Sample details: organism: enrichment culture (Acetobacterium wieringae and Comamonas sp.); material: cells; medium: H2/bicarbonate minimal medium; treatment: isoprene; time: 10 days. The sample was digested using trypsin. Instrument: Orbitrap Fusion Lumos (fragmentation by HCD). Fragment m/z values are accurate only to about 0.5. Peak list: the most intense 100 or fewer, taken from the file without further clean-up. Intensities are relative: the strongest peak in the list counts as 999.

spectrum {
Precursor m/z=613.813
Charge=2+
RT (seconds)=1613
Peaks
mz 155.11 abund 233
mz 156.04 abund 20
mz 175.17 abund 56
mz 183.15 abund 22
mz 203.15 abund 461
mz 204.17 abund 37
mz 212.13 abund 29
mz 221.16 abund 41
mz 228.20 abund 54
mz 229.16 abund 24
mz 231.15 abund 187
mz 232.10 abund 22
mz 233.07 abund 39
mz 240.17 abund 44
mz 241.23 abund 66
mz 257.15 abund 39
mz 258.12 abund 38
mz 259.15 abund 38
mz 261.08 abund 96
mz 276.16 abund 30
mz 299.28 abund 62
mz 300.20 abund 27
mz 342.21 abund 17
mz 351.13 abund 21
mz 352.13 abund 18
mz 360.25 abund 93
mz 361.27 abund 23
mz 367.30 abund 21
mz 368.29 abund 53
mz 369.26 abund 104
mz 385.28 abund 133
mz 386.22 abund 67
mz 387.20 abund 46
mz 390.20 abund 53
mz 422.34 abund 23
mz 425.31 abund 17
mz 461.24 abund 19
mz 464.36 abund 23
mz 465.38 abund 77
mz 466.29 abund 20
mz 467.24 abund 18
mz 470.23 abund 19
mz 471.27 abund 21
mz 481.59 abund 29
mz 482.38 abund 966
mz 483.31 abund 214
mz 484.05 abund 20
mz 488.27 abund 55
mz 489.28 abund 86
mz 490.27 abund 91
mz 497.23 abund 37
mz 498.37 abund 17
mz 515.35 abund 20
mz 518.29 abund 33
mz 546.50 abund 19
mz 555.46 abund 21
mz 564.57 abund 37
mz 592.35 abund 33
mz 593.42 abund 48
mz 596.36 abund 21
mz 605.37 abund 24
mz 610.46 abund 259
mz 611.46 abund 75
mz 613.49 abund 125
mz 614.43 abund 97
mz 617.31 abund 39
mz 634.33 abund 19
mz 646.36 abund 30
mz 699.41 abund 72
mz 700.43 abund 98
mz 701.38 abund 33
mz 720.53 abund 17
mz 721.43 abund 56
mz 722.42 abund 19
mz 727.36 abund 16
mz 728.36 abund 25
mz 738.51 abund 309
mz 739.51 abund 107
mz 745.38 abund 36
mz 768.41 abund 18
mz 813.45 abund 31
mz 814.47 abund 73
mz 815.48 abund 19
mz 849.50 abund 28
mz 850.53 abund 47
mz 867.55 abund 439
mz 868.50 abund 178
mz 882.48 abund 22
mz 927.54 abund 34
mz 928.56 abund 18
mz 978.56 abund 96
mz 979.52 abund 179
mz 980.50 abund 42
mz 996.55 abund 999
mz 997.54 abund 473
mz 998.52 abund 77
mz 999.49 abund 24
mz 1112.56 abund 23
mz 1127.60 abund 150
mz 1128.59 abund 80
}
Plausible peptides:
1. VMEEQQPPLR, 99%
PTMs: none
Intensity explained: 71%
Backbone bonds with an ion: 8 of 9
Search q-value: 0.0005
Annotated peaks: 175.17: y1, 385.28: y3, 482.38: y4, 610.46: y5, 738.51: y6, 867.55: y7, 996.55: y8, 1127.60: y9, 231.15: b2, 360.25: b3, 489.28: b4, 617.31: b5, 745.38: b6, 367.30: y3-H2O, 368.29: y3-NH3, 464.36: y4-H2O, 465.38: y4-NH3, 593.42: y5-NH3, 721.43: y6-NH3, 849.50: y7-H2O, 850.53: y7-NH3, 978.56: y8-H2O, 979.52: y8-NH3, 342.21: b3-H2O, 471.27: b4-H2O, 727.36: b6-H2O, 728.36: b6-NH3, 203.15: a2, 814.47: a7, 361.27: b3 isotope, 466.29: y4-NH3 isotope, 483.31: y4 isotope, 611.46: y5 isotope, 722.42: y6-NH3 isotope, 739.51: y6 isotope, 868.50: y7 isotope, 980.50: y8-NH3 isotope, 997.54: y8 isotope, 1128.59: y9 isotope